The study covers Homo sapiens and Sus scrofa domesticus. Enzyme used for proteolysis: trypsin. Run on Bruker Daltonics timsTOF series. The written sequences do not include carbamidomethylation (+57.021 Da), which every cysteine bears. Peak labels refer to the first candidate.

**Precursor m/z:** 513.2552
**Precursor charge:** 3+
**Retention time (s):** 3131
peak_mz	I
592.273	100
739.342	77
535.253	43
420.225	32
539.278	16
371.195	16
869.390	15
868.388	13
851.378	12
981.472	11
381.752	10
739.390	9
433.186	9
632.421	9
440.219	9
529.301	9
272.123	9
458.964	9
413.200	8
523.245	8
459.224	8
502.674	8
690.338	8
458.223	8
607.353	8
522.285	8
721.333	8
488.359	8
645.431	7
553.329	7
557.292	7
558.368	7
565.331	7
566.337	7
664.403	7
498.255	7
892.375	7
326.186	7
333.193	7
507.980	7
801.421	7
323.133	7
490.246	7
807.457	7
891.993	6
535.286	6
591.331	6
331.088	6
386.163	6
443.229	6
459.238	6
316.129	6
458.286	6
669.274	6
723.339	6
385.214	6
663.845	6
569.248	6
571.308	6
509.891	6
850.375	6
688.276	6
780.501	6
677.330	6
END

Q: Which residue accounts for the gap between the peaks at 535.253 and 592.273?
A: Difference 57.020, in line with glycine (G) (residue mass 57.021).

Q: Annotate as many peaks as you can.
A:
ion	m/z
y2	333.193
y3	420.225
y4	535.253
y5	592.273
y6	739.342
y7	868.388
y8	981.472
b5	458.223
b6	557.292
y6-H2O	721.333
y7-H2O	850.375
b5-H2O	440.219
b6-H2O	539.278
a6	529.301
internal-VGD	272.123
internal-VVGD	371.195

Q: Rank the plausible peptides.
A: SVVGDVLEFGN(deam)SWK - 99%

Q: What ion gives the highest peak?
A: What appears at m/z 592.273 is y5, namely the last 5 residues (GNSWK), charge 1+.

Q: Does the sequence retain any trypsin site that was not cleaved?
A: No.

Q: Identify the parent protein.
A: Mucin-5AC (MUC5AC, P98088, Homo sapiens), residues 1053 to 1066 (other genes whose proteins hold it: 15).

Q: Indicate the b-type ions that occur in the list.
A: b5 and b6.